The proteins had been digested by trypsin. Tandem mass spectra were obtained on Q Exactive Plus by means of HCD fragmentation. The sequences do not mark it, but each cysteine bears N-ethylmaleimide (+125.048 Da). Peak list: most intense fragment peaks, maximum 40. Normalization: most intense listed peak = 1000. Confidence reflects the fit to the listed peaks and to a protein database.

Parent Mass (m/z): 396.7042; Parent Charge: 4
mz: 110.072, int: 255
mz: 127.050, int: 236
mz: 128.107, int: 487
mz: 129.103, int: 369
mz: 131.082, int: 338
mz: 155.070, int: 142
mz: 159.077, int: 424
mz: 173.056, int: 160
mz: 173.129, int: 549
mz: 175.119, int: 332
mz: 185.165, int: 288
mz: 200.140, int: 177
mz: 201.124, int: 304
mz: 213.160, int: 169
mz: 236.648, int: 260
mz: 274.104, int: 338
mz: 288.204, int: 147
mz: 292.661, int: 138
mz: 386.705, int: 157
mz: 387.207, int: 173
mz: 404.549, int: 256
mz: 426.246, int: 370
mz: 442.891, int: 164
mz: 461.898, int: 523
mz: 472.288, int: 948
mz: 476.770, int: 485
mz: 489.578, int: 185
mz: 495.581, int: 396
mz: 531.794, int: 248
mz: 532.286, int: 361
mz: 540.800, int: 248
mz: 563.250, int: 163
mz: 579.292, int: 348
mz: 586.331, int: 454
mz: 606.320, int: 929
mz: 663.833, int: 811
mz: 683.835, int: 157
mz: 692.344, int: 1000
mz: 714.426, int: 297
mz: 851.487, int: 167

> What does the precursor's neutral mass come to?
Multiplying (m/z − 1.00728) by 4 gives a neutral mass of 1582.788 Da.

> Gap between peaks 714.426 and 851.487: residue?
Here the gap is 137.061, a match for histidine (H) with its residue mass of 137.059.

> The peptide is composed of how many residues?
Number of residues: 14.

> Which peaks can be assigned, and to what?
175.119 (y1) | 288.204 (y2) | 472.288 (y4) | 236.648 (y4(2+)) | 586.331 (y5) | 714.426 (y6) | 851.487 (y7) | 426.246 (y7(2+)) | 476.770 (y8(2+)) | 540.800 (y9(2+)) | 606.320 (y10(2+)) | 404.549 (y10(3+)) | 663.833 (y11(2+)) | 442.891 (y11(3+)) | 692.344 (y12(2+)) | 461.898 (y12(3+)) | 495.581 (y13(3+)) | 201.124 (b2) | 531.794 (y9-H2O(2+)) | 532.286 (y9-NH3(2+)) | 683.835 (y12-NH3(2+)) | 173.129 (a2) | 131.082 (int TG-CO) | 159.077 (int TG) | 173.056 (int GD) | 274.104 (int TGD) | 110.072 (imm. H)

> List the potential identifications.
{"VTGDMQTHKNPSLR": "very high, 99%"}

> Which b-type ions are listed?
b2.

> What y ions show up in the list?
y1, y2, y4, y5, y6, y7, y8, y9, y10, y11, y12 and y13.

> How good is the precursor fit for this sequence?
Expected m/z 396.7044; deviation -0.6 ppm.